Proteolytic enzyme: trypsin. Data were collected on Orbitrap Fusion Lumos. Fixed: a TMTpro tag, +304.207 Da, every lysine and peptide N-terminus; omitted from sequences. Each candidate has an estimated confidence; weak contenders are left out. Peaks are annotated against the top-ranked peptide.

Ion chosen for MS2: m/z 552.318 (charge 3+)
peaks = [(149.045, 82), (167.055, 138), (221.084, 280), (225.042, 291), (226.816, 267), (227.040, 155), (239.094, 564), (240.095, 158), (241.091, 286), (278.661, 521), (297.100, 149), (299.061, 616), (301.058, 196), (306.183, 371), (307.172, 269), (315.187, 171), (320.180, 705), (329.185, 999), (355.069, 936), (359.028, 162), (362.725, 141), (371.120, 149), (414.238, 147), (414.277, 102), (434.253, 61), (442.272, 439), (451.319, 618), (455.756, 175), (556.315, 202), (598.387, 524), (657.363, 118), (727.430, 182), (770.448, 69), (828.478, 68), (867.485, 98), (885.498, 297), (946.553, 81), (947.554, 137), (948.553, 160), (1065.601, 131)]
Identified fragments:
* 451.319 = y1
* 598.387 = y2
* 727.430 = y3
* 828.478 = y4
* 885.498 = y5
* 442.272 = b1
* 556.315 = b2
* 278.661 = b2^2
* 657.363 = b3
* 329.185 = b3^2
* 770.448 = b4
* 414.238 = b5^2
* 867.485 = y5-H2O
* 434.253 = y5-H2O^2
* 320.180 = b3-H2O^2
* 455.756 = b6-H2O^2
* 414.277 = a1
Potential peptides:
- HNTLGTEFK	99%
PTMs: only the fixed ones
Calculated mass: 1653.9336 Da
Bonds covered: 8 of 8
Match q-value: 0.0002